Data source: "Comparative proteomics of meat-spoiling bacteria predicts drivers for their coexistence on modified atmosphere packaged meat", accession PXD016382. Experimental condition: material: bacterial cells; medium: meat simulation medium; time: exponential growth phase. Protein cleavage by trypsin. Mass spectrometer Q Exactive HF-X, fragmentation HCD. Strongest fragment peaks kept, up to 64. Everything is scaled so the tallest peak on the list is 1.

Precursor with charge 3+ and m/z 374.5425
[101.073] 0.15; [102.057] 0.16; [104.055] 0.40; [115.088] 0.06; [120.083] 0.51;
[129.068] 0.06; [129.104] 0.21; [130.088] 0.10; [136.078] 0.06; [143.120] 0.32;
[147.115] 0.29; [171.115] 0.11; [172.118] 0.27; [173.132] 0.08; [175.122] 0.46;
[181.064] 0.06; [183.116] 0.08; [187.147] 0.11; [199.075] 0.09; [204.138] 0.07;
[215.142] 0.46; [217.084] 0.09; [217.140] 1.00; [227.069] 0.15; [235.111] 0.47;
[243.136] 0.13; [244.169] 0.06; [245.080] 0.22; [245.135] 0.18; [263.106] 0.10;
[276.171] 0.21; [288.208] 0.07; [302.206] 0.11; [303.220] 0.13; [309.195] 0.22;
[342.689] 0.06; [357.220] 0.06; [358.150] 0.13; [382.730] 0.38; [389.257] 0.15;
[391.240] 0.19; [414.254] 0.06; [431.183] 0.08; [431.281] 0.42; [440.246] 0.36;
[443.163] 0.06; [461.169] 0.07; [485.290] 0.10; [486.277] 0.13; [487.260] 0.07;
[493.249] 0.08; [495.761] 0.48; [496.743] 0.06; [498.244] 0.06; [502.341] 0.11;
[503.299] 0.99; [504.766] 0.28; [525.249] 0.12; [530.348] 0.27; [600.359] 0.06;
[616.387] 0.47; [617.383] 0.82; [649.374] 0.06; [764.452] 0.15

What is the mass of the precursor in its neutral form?
(m/z − 1.00728) × 3 = 1120.606 Da.

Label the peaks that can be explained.
101.07 → Q immonium
102.06 → E immonium
120.08 → F immonium
175.12 → y1+
215.14 → a2+
243.14 → b2+
303.22 → y2+
309.20 → y5++
382.73 → y6++
414.25 → y3-NH3+
431.28 → y3+
440.25 → y7++
495.76 → y8-H2O++
504.77 → y8++
530.35 → y4+
600.36 → y5-NH3+
617.38 → y5+
764.45 → y6+

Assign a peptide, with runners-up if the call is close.
LEDFSVQKR
Match probability: 99%
Lower-ranked matches: none

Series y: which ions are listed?
y1, y2, y3, y4, y5, y6, y7 and y8.

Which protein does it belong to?
Phosphoglucomutase (CNY62_01030, A0A1D2L4F6, Brochothrix thermosphacta), residues 498 to 506; number of other genes with the same peptide: 1.